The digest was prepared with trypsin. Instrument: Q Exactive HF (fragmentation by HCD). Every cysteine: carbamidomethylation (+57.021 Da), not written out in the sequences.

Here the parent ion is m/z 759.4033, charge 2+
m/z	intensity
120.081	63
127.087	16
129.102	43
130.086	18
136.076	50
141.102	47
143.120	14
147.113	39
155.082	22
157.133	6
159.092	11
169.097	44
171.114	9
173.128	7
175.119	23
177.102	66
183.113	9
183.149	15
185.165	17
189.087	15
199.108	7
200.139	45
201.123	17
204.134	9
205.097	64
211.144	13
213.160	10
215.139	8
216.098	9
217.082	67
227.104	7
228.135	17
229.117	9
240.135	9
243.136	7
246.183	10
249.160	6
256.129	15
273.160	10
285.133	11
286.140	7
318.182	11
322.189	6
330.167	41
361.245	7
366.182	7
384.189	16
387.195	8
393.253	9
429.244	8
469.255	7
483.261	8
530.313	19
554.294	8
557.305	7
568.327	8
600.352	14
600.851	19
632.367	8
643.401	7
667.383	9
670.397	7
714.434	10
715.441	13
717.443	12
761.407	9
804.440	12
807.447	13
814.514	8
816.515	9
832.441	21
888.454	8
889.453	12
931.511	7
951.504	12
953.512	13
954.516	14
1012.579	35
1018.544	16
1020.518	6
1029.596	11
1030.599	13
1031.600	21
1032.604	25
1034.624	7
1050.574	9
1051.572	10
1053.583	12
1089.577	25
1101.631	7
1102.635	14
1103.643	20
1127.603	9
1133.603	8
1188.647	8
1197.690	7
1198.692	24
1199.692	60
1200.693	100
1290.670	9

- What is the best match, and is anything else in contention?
  * SELVASVAEAAELTK, secure, 99%

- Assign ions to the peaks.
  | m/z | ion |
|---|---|
| 147.113 | y1+ |
| 361.245 | y3+ |
| 632.367 | y6+ |
| 761.407 | y7+ |
| 832.441 | y8+ |
| 931.511 | y9+ |
| 1018.544 | y10+ |
| 1089.577 | y11+ |
| 1188.647 | y12+ |
| 217.082 | b2+ |
| 330.167 | b3+ |
| 129.102 | y1-H2O+ |
| 130.086 | y1-NH3+ |
| 189.087 | a2+ |

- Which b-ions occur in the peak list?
  b2 and b3.

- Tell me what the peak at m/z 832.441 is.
  The m/z 832.441 peak is y8+, meaning the last 8 residues (AEAAELTK), charge 1+.

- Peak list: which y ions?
  y1, y3, y6, y7, y8, y9, y10, y11 and y12.

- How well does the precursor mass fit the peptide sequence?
  Theoretical m/z = 759.4065, thus error = -4.2 ppm.